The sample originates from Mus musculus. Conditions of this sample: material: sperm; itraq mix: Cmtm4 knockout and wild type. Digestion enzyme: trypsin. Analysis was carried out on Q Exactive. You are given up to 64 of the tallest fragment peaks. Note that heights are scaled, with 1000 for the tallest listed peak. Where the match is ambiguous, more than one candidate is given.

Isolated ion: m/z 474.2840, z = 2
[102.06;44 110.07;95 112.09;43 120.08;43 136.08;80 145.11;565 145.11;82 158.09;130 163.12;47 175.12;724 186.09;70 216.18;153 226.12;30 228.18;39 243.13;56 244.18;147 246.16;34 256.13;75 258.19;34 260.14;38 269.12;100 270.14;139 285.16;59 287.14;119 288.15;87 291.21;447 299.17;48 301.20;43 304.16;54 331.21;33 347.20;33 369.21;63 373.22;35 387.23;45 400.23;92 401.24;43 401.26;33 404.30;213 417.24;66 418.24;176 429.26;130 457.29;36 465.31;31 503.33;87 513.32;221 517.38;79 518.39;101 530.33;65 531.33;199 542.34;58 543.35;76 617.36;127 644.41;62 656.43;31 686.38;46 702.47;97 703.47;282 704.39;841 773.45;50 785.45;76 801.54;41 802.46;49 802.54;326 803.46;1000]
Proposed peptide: (+144.10)-VSSLIER 99%
Modifications: an iTRAQ 4-plex tag on the N-terminus | Precursor mass error: -3.7 ppm | Matched intensity: 50% | From protein: Protein disulfide-isomerase A5 (Pdia5, Q921X9) | Position in protein: 24-30 | Taxon: Mus musculus
Interpreted peaks: E immonium (102.06), R-NH3 immonium (112.09), intact tag (145.11), y1-NH3 (158.09), y1 (175.12), a1 (216.18), b1 (244.18), int(SSL-H2O) (270.14), y2-NH3 (287.14), int(SSL) (288.15), y2 (304.16), b2 (331.21), b3-H2O (400.23), int(SSLI) (401.24), y3 (417.24), b3 (418.24), a4 (503.33), b4-H2O (513.32), y4 (530.33), b4 (531.33), y5 (617.36), b5 (644.41), y6-H2O (686.38), y6 (704.39), b6 (773.45)